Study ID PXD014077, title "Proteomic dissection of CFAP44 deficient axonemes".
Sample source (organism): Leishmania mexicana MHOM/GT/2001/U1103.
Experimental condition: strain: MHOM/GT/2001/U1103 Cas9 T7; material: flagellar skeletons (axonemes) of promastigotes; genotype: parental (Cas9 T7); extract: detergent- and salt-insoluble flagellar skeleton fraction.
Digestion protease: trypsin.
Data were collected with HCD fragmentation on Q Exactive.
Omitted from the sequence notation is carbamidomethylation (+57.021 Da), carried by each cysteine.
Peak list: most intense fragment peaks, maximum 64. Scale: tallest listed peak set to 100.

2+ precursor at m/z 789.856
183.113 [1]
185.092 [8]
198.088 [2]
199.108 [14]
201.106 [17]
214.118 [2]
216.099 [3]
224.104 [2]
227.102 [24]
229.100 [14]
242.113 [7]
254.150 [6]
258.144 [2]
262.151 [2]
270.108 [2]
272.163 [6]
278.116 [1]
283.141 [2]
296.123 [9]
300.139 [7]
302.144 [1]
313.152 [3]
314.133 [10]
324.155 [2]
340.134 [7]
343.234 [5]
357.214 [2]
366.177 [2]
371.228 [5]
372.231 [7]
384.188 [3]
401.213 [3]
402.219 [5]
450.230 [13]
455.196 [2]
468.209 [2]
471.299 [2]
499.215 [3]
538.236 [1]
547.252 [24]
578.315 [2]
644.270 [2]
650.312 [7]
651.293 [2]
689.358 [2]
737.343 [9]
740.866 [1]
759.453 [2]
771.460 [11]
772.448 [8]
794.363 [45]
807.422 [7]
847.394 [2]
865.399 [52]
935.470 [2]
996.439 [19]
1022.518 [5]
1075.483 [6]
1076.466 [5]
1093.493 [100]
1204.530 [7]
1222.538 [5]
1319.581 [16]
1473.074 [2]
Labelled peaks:
262.151,y2
450.230,y4
650.312,y6
737.343,y7
794.363,y8
865.399,y9
996.439,y10
1093.493,y11
547.252,y11^2
1222.538,y12
1319.581,y13
847.394,y9-H2O
1075.483,y11-H2O
1076.466,y11-NH3
1204.530,y12-H2O
651.293,y13-H2O^2
242.113,b3-H2O
468.209,b5-H2O
185.092,internal SP
198.088,internal AGS-H2O
199.108,internal PE-CO
201.106,internal PM-CO
216.099,internal AGS
227.102,internal PE
229.100,internal PM
296.123,internal SPE-H2O
300.139,internal PMA
314.133,internal SPE
324.155,internal PEP
455.196,internal PEPM
Leading candidate: ATSPEPMAGSAESTSR
Estimated confidence: confident, 99%
Elemental formula: C62H103N19O27S; Matched intensity: 79%; Backbone bonds with an ion: 10 of 15; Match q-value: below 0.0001; From protein: Uncharacterized protein (LMXM_13_0850, E9APA9); Position in protein: 819-834; Species: Leishmania mexicana; Order not fixed by the main ion series: A1-S3, A11-E12, S13-T14, S15-R16